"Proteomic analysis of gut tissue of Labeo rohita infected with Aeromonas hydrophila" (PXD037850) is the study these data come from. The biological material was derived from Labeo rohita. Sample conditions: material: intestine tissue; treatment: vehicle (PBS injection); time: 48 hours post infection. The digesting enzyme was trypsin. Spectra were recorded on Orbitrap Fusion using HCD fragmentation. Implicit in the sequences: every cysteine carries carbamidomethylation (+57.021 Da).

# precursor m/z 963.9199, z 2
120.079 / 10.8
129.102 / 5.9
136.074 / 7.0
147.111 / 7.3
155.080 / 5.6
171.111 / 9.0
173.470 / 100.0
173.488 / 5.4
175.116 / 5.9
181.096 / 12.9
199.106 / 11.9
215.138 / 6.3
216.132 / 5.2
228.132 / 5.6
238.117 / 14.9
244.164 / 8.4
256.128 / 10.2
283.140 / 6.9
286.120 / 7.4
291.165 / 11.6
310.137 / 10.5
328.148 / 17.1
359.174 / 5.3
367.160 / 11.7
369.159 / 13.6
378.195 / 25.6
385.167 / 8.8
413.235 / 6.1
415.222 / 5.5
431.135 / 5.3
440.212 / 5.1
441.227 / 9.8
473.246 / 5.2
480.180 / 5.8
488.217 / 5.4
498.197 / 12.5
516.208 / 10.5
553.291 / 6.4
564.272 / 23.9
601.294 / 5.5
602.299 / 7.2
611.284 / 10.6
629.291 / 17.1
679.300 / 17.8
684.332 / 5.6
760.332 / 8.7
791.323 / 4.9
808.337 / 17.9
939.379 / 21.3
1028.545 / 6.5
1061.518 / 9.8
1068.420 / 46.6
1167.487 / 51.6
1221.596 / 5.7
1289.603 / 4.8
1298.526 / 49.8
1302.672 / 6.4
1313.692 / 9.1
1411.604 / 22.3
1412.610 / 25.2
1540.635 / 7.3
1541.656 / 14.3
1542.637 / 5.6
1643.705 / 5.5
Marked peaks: 147.111 is y1 +K, 291.165 is y3 +GS, 378.195 is y4 +S, 564.272 is y5 +W, 679.300 is y6 +D, 808.337 is y7 +E, 939.379 is y8 +M, 1068.420 is y9 +E, 1167.487 is y10 +V, 1298.526 is y11 +M, 1411.604 is y12 +L, 286.120 is b3 +MGP, 516.208 is b5 +TE, 629.291 is b6 +L, 760.332 is b7 +M, 129.102 is y1-18, 216.132 is y2-18, 369.159 is b4-18, 498.197 is b5-18, 611.284 is b6-18, 601.294 is a6, 155.080 is int GP, 171.111 is int PT-28, 181.096 is int PT-18, 199.106 is int PT, 238.117 is int GPT-18, 256.128 is int GPT, 310.137 is int PTE-18, 328.148 is int PTE, 385.167 is int GPTE, 441.227 is int PTEL, 1412.610 is y12 iso1
Call: MGPTELMVEMEDWSGSK, very strong, 99%
Modifications: none; Molecular formula: C81H127N19O29S3; Theoretical neutral mass: 1925.8209 Da; Precursor error: +2.2 ppm; Intensity explained: 63%; Bond coverage: 12 of 16; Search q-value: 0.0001; Species: Labeo rohita